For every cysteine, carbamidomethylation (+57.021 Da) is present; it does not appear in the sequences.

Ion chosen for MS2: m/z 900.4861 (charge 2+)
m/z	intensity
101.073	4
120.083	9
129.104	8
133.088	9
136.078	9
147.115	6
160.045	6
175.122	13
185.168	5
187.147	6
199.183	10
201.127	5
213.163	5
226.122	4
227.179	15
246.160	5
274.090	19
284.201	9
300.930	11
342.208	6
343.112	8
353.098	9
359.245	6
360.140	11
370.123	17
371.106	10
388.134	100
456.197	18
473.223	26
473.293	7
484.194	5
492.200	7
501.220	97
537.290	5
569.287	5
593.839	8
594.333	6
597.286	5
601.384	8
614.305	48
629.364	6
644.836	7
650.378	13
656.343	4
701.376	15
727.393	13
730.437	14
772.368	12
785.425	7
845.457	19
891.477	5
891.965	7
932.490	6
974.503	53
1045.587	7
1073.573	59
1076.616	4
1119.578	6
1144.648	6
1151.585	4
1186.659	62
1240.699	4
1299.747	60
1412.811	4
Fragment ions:
388.134 → b3
501.220 → b4
1186.659 → y10
1299.747 → y11
1073.573 → y9
974.503 → y8
614.305 → b5
473.223 → a4
274.090 → b2
845.457 → y7
370.123 → b3-H2O
227.179 → internal-IL
730.437 → y6
650.378 → y11 2+
727.393 → b6
175.122 → y1
360.140 → a3
199.183 → internal-IL-CO
371.106 → b3-NH3
593.839 → y10 2+
601.384 → y5
891.965 → prec-NH3 2+
473.293 → y4
342.208 → internal-LVE
359.245 → y3
160.045 → b1
484.194 → b4-NH3
891.477 → prec-H2O 2+
213.163 → internal-LV
537.290 → y9 2+
185.168 → internal-LV-CO
246.160 → y2
Sequence: (+27.99)-MNNILLVEDEKNLAR
Estimated confidence: fairly high
Molecular formula: C76H130N22O26S | Monoisotopic mass: 1798.9247 Da | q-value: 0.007 | Organism: Brochothrix thermosphacta | Residues whose order the peaks leave open: none

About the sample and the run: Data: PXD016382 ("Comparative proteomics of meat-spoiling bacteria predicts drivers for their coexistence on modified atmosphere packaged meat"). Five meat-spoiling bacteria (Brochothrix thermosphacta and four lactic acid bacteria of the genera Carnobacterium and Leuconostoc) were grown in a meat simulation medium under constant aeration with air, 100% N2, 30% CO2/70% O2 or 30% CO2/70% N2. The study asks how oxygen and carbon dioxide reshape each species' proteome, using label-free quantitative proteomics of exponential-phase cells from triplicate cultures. Recorded for this sample: material: bacterial cells; medium: meat simulation medium; time: exponential growth phase. Enzymatic digestion was performed using trypsin. Instrument used: Q Exactive HF-X. Fragmentation used: HCD.